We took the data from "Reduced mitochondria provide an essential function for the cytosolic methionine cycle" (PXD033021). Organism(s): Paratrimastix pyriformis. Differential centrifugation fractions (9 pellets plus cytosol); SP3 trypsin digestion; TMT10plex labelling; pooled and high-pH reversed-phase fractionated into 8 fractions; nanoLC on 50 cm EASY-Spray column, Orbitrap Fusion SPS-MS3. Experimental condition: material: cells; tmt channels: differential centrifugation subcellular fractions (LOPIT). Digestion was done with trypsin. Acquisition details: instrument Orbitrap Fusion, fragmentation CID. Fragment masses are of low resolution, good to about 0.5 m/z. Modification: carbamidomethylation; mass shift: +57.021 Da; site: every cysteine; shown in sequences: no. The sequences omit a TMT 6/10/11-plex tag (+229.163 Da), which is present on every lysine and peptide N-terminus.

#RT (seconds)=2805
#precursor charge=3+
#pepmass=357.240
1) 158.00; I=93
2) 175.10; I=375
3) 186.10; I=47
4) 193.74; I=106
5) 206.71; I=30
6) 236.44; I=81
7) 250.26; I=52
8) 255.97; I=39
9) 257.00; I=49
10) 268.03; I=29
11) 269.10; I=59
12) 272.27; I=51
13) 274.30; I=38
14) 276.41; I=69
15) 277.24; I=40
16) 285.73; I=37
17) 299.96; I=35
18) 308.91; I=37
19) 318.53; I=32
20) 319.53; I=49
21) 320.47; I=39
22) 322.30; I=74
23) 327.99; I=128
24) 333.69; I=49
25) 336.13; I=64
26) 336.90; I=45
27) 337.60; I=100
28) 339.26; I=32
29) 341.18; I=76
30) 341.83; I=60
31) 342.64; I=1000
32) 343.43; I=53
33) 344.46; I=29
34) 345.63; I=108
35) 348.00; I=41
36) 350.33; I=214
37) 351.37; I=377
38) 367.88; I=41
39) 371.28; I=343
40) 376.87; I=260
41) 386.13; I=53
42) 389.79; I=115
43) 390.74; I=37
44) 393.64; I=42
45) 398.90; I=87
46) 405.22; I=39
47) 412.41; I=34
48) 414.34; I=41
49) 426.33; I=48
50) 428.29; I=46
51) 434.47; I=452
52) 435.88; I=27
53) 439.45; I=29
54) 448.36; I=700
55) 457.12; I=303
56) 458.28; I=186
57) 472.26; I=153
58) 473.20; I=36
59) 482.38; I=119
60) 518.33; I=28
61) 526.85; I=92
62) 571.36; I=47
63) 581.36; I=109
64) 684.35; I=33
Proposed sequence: RLVTPVR
ID confidence: near certain, 99%
Mods: only the fixed ones
Formula: C45[13C]4H89N14[15N]O11
Cleavages seen: 6 of 6
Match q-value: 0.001
Organism: Paratrimastix pyriformis
Measured neutral mass: 1068.698 Da
Termini: one end was not made by the enzyme
Fragment ions:
y1-NH3: 158.00
y1: 175.10
b1^2: 193.74
y4^2: 236.44
y2: 274.30
y6^2: 342.64
b4^2: 350.33
parent-H2O^3: 351.37
y3: 371.28
b1: 386.13
b5-H2O^2: 389.79
b5^2: 398.90
b6^2: 448.36
y4: 472.26
y4+i: 473.20
b2-NH3: 482.38
y5: 571.36
b3-NH3: 581.36
y6: 684.35